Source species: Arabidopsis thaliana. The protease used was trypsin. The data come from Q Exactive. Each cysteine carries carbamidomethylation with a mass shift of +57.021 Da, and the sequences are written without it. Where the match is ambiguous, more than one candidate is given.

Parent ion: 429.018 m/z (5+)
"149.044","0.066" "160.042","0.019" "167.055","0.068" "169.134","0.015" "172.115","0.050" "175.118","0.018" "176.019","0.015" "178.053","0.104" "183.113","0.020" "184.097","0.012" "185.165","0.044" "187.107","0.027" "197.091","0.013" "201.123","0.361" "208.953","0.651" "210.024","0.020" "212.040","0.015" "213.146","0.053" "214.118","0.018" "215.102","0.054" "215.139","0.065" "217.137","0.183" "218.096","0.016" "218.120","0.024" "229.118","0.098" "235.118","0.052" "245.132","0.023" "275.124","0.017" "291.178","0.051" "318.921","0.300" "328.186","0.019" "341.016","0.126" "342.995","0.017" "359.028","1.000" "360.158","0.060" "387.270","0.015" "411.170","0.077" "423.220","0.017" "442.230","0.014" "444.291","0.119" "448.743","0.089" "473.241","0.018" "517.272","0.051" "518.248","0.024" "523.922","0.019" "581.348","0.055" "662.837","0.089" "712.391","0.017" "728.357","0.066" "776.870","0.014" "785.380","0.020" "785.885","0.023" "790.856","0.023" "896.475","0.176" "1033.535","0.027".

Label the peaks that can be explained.
y1 at 175.12, y3 at 387.27, y4 at 444.29, y5 at 581.35, y5++ at 291.18, y6 at 712.39, y8 at 896.48, y8++ at 448.74, y9 at 1033.54, y9++ at 517.27, y11+++ at 423.22, y12++ at 662.84, y12+++ at 442.23, y13++ at 728.36, y14++ at 785.38, y14+++ at 523.92, b2 at 229.12, b3 at 360.16, b4 at 473.24, y14-NH3++ at 776.87, a2 at 201.12, y14++ iso1 at 785.89

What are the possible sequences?
DLMIVNMGPHHPSMHGVLR (firm, 99%)

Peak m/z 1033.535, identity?
m/z 1033.535 is assigned as y9, that is, the last 9 residues (HPSMHGVLR), charge 1+.

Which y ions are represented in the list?
y1, y3, y4, y5, y6, y8, y9, y11, y12, y13 and y14.